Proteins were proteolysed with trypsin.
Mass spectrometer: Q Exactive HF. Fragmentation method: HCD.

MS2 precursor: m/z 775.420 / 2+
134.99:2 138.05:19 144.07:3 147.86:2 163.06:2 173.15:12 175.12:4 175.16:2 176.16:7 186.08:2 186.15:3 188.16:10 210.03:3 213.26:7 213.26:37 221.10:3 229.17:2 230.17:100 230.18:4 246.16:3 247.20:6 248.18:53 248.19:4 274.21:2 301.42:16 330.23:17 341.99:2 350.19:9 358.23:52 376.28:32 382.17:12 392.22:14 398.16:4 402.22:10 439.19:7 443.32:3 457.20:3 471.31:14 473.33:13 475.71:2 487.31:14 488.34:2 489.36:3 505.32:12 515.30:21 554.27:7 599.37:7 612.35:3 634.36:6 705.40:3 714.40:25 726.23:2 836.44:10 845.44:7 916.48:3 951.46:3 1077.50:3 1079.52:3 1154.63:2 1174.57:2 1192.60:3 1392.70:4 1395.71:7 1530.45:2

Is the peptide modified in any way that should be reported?
Yes. To report: a TMT 6/10/11-plex tag on the N-terminus and a TMT 6/10/11-plex tag on K9.

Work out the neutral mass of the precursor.
Mass (neutral) 1548.825 Da, computed as (m/z − 1.00728) × 2.

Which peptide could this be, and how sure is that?
(+229.16)-QIQDMAEEK(+229.16)
Confidence: 0.99
Next best: none found

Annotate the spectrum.
230.17: cleaved tag; 330.23: a1; 358.23: b1; 376.28: y1; 443.32: a2; 471.31: b2; 487.31: y2-H2O; 505.32: y2; 599.37: b3; 634.36: y3; 705.40: y4; 714.40: b4; 836.44: y5; 845.44: b5; 916.48: b6; 951.46: y6; 1079.52: y7; 1174.57: b8; 1192.60: y8